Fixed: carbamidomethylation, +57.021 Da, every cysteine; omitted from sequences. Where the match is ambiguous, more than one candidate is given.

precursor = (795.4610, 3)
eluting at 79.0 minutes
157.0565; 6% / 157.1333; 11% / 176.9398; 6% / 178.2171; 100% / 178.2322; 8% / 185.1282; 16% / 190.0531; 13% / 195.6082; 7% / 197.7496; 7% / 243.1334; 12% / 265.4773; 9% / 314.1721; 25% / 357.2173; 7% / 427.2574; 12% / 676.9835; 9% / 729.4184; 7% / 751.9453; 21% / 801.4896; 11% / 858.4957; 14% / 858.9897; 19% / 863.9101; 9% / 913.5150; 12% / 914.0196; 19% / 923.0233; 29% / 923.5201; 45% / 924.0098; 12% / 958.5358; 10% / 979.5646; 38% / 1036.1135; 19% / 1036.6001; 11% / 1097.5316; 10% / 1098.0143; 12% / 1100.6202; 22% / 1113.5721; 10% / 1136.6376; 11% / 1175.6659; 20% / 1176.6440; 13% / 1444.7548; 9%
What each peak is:
ion	m/z
y15^2 iso1	923.5201
y16^2	979.5646
y15^2	923.0233
b3	314.1721
y18^2	1100.6202
y12^2	751.9453
y9	1175.6659
y15-H2O^2	914.0196
y17^2	1036.1135
y14^2 iso1	858.9897
b2	185.1282
y14^2	858.4957
b4	427.2574
int EL	243.1334
a2	157.1333
y13^2	801.4896
Proposed peptides:
* IAELLENVTLIHK[GG]PVSLQPR: good
Modified residues: a diglycine remnant of ubiquitin on K13
Calculated monoisotopic mass: 2383.3587 Da
Share of listed intensity explained: 53%
Cleavages seen: 8 of 19
Taxon: Homo sapiens
Order not shown by the fragments: I1-A2, T9-I11, H12-R20

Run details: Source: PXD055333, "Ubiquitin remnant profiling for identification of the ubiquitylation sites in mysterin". The sample derives from Homo sapiens. Recorded for this sample: strain: HEK293T; material: cells; genotype: mysterin ATPase mutant (K2426A/K2775A) overexpression; extract: K-ε-GG ubiquitin remnant peptide enrichment. Protease for the digest: trypsin. Instrument and fragmentation method: Orbitrap Fusion Lumos, HCD.